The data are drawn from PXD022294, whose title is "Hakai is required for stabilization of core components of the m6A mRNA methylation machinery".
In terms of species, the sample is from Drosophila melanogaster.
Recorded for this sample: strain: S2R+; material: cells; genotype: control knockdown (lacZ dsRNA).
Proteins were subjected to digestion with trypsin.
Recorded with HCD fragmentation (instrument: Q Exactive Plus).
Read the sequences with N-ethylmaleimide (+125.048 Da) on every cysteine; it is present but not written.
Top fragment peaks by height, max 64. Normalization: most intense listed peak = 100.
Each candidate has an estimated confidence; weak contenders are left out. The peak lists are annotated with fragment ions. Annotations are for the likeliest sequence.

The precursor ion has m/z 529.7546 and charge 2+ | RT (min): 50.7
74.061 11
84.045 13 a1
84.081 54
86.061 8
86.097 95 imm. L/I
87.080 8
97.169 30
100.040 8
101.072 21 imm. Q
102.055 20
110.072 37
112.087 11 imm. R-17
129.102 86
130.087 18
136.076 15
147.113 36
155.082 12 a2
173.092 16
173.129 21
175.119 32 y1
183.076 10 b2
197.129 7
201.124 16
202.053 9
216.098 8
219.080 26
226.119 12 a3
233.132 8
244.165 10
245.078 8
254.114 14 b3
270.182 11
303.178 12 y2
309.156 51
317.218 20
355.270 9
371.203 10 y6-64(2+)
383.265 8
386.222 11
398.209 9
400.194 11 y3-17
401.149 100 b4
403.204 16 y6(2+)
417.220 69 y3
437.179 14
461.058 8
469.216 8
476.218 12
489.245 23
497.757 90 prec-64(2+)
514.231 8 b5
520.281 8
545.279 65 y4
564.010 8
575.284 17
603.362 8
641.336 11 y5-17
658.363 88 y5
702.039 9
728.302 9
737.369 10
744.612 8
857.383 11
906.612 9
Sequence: [Gln->pyro-Glu]-QAAM[Oxidation]LQNQR
P(correct): 99%
Chemical formula: C42H71N15O15S; Error: -2.7 ppm; Intensity explained: 49%; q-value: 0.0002; Observed mass: 1057.495 Da